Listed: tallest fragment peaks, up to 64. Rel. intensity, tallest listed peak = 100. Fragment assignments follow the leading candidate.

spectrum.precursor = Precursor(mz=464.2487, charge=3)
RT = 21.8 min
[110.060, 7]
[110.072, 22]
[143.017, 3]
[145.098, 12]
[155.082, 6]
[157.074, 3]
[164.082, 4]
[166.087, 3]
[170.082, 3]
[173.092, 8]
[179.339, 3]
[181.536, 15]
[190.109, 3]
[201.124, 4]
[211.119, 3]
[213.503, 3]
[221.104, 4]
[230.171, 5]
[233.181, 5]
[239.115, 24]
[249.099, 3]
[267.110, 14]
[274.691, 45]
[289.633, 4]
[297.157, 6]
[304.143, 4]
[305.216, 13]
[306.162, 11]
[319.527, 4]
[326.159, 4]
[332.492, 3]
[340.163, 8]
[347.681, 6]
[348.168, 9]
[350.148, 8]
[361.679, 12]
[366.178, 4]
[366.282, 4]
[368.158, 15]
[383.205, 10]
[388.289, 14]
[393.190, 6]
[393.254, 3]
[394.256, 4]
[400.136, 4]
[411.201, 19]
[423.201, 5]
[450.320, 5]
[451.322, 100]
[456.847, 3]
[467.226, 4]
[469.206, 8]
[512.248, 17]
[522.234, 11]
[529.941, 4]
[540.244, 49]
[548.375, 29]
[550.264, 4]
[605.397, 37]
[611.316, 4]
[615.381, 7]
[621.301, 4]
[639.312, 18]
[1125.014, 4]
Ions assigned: y1 +K[TMTpro] at 451.322, y2 +P at 548.375, y2^2 at 274.691, y3 +G at 605.397, b2 +AT at 173.092, b4 +TH at 411.201, b5 +E at 540.244, b6 +V at 639.312, b2-H2O at 155.082, b4-H2O at 393.190, b5-H2O at 522.234, b6-H2O at 621.301, a2 at 145.098, a4 at 383.205, a5 at 512.248, a6 at 611.316, TH-CO internal at 211.119, TH-H2O internal at 221.104, TH internal at 239.115, HE-H2O internal at 249.099, HE internal at 267.110, TTH internal at 340.163, HEV-H2O internal at 348.168, THE-H2O internal at 350.148, HEV internal at 366.178, THE internal at 368.158, THEV internal at 467.226, TTHE internal at 469.206, Imm-H at 110.072, cleaved tag at 305.216
Proposed sequence: ATTHEVM[Oxidation]GPK[TMTpro]
ID confidence: almost certain, 99%
Other possibilities: n/a
Mods: oxidation on M7 and a TMTpro tag on K10
Theoretical neutral mass: 1389.7247 Da
Error: -0.3 ppm
Bonds covered: 7 of 9
Protein: Clathrin coat assembly protein AP180 (Snap91, Q61548)
Taxon: Mus musculus
Precursor neutral mass: 1389.724 Da

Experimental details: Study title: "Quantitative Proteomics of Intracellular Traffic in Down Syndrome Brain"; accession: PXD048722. Source species: Mus musculus. The study asks whether chronic fluoxetine treatment in young adulthood changes the synaptic proteome of the cerebral cortex in the Ts65Dn Down syndrome mouse model compared with euploid littermates. Male trisomic and euploid mice received fluoxetine or water from 28 to 88 days of age (4 per group), and synaptic fractions were compared by multiplexed quantitative proteomics. Sample details: strain: Ts65Dn x B6C3F1 offspring; material: cerebral cortex synaptic fraction; extract: Triton-insoluble synaptic fraction. The digestion used trypsin. Spectra were acquired on Orbitrap Fusion.